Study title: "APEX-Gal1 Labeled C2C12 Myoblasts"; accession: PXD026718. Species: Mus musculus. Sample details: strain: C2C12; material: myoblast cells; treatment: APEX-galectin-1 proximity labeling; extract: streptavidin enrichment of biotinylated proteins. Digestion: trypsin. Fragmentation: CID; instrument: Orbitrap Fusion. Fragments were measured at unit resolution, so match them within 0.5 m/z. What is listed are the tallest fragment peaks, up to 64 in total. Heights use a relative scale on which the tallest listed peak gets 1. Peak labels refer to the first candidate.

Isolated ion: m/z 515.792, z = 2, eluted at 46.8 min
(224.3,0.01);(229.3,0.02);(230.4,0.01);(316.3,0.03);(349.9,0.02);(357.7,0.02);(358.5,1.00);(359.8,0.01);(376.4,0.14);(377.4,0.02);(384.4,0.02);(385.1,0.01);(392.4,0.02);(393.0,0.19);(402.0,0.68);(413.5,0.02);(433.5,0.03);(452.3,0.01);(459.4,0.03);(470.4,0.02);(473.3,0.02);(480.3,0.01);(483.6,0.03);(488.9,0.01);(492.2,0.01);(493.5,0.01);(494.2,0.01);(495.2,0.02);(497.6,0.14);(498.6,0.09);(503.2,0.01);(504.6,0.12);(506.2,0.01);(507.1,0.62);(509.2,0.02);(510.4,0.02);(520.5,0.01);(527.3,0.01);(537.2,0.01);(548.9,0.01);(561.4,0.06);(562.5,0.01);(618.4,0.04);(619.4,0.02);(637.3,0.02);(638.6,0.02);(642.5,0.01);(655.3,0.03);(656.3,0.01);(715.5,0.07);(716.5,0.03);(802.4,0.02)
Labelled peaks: 376.4: y(1), 504.6: y(2), 561.4: y(3), 618.4: y(4), 715.5: y(5), 358.5: y(5)^2+, 802.4: y(6), 402.0: y(6)^2+, 459.4: y(7)^2+, 229.3: b(2), 316.3: b(3), 655.3: b(7), 393.0: y(6)-18^2+, 637.3: b(7)-18, 507.1: precursor-18^2+, 377.4: y(1) iso1, 562.5: y(3) iso1, 619.4: y(4) iso1, 656.3: b(7) iso1, 716.5: y(5) iso1
Putative peptide: IDSPGGQK[TMT6plex] (confidence 99%)
Chemical formula: C41[13C]4H76N11[15N]O15; Calculated monoisotopic mass: 1029.5658 Da; Backbone bonds with an ion: 7 of 7; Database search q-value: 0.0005; Source protein: Latent-transforming growth factor beta-binding protein 1 (Ltbp1, Q8CG19); Position in protein: 495-502; Species: Mus musculus; Precursor neutral mass: 1029.569 Da